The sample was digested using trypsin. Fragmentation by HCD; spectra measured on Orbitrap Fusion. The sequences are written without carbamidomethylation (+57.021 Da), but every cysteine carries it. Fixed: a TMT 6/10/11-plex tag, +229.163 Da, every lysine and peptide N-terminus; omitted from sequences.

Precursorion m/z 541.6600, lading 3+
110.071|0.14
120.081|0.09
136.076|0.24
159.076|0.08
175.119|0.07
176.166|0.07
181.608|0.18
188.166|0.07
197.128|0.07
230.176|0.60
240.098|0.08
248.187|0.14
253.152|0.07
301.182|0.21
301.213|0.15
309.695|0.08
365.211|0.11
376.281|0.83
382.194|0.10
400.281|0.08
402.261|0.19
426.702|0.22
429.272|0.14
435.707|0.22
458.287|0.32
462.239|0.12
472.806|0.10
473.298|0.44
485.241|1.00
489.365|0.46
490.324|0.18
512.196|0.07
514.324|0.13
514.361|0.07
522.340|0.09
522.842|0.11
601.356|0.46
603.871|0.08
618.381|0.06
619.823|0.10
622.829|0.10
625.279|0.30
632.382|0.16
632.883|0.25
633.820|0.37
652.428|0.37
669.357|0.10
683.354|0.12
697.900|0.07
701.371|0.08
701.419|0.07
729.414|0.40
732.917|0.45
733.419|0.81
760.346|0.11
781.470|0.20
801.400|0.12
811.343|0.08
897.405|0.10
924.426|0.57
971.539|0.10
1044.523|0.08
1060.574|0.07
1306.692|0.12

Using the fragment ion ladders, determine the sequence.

The precursor's neutral mass is 1621.958 Da, given m/z 541.6600 and charge 3+.

Beginning at water plus a proton (19.018), read the y ions from the C-terminus:
y1 376.281: +357.263 = K(+229.16)
y2 489.365: +113.084 = L/I
y3 652.428: +163.063 = Y
y4 781.470: +129.042 = E
From the last y ion to the whole peptide (MH+): 841.50 = an unassigned stretch

b ions read from the N-terminal end; the starting point is a proton (1.007):
b1 301.213: +300.206 = A with the terminal +229.16
b2 402.261: +101.048 = T
b3 473.298: +71.037 = A
b4 601.356: +128.058 = Q
b5 729.414: +128.058 = Q
b7 971.539: +242.125 = a gap, perhaps E + L/I
Beyond the last b ion, up to the whole peptide (MH+, less water): 633.42 = an unassigned stretch

Given the precursor mass, the b ion at 729.414 and the y ion at 781.470 break bonds that are 113.09 apart: L/I

The peptide assignment is ATAQQLEYLK, for which the calculated mass is 1621.945 Da. Caveat: nothing in these steps tells L from I.

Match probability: 0.99
Ion assignments: 376.281 is y1, 489.365 is y2, 652.428 is y3, 781.470 is y4, 301.213 is b1, 402.261 is b2, 473.298 is b3, 601.356 is b4, 729.414 is b5, 971.539 is b7, 701.419 is a5, 136.076 is imm. Y